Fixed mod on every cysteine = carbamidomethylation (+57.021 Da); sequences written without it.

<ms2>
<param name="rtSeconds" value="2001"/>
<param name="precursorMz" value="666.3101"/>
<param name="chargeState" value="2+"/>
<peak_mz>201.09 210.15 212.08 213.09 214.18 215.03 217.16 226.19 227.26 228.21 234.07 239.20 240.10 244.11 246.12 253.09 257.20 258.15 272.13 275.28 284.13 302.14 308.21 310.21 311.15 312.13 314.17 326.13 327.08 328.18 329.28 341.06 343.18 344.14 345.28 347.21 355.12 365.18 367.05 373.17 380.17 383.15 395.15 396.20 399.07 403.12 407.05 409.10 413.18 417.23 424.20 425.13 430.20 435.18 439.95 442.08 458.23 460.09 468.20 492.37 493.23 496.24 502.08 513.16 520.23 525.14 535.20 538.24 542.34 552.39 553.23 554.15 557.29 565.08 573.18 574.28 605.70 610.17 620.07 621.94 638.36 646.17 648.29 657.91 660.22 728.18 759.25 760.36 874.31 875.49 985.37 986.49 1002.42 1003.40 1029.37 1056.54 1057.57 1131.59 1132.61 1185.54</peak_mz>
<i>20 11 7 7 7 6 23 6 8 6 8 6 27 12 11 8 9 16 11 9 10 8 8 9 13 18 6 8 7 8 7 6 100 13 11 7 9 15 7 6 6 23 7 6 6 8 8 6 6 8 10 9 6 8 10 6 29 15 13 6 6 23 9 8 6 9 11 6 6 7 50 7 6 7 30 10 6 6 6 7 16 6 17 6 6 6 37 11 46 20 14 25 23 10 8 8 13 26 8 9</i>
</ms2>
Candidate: ISEQDWDDPVK (confidence 0.99)
Mods: none; Formula: C58H86N14O22; Calculated monoisotopic mass: 1330.6041 Da; Error: +1.2 ppm; Matched intensity: 35%; Bond coverage: 6 of 10; Precursor neutral mass: 1330.606 Da
Fragment ions: y_3 at 343.18; y_7 at 874.31; y_6 or b_6 at 759.25; y_5 or b_5 at 573.18; y_4 or b_4 at 458.23; y_9 at 1131.59; y_8 at 1002.42; b_2 at 201.09; y_7 isotope at 875.49; b_3-H2O at 312.13; y_8-NH3 at 985.37; y_2 at 246.12; y_8 isotope at 1003.40; b_10 at 1185.54; y_3-NH3 at 326.13; y_9 isotope at 1132.61; a_3 at 302.14; a_4 at 430.20

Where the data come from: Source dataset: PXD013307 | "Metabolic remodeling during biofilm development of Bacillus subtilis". The origin of the sample is Bacillus subtilis subsp. subtilis NCIB 3610 = ATCC 6051 = DSM 10. Proteins were subjected to digestion with trypsin. Fragmentation used: HCD. MS2 resolution: low (0.5 m/z tolerance).